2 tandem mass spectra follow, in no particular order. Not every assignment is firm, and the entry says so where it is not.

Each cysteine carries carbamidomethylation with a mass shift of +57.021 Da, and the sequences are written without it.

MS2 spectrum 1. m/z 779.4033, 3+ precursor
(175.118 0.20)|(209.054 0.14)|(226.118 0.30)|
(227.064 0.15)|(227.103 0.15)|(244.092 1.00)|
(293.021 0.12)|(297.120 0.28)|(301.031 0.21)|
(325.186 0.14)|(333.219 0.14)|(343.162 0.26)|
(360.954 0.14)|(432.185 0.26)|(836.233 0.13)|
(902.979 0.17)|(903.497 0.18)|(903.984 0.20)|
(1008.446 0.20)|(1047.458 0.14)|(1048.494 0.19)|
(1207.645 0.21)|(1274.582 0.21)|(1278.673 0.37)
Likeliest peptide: DQVTSPGGTTIAGLHQLEQGGLR picked at isotope +1, probability 90%
Mods: none; Order not shown by the fragments: D1-Q2, T4-S5, P6-I11, G13-L22
Ions assigned: 175.118 [y1], 227.064 [b2-17], 244.092 [b2], 343.162 [b3], 902.979 [y18^2+], 1207.645 [y11], 1278.673 [y12]

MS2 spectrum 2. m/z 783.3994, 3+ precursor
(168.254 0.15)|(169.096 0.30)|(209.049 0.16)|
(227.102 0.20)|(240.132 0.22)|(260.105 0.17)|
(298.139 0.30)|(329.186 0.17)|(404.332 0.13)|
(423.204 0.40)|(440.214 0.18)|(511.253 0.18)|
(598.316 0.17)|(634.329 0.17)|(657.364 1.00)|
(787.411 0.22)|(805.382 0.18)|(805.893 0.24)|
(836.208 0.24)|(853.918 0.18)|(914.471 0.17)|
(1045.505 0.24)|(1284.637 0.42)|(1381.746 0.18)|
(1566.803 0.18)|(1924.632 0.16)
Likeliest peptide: ALP[Oxidation]EAAAPPPMPAAMQEPSAGGIR picked at isotope +2, probability 45% or ALPEAAAPPPM[Oxidation]PAAMQEPSAGGIR picked at isotope +2, probability 40% or other, probability 15%
Positional isomers that this scan does not fully resolve.
Ions assigned, taking the likeliest candidate: 240.132 [internal-AAP], 329.186 [y7^2+], 423.204 [internal-PPPM], 657.364 [y7], 853.918 [y17^2+], 914.471 [y9], 1045.505 [y10], 1284.637 [y13]

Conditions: This one is from Nitrospira moscoviensis. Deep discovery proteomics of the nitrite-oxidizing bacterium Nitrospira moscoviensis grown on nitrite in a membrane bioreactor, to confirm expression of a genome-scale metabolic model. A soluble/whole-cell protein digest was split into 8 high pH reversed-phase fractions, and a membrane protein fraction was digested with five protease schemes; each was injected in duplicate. Sample conditions: run type: fraction series; strain: M-1; genome: NZ_CP011801.1; material: cells; medium: NOB mineral salts medium with nitrite; setting: membrane bioreactor, steady state; extract: soluble protein fraction, high pH reversed-phase fractionated; fraction: high pH fraction 5. The digesting enzyme was trypsin. What were the spectra measured on? Q Exactive.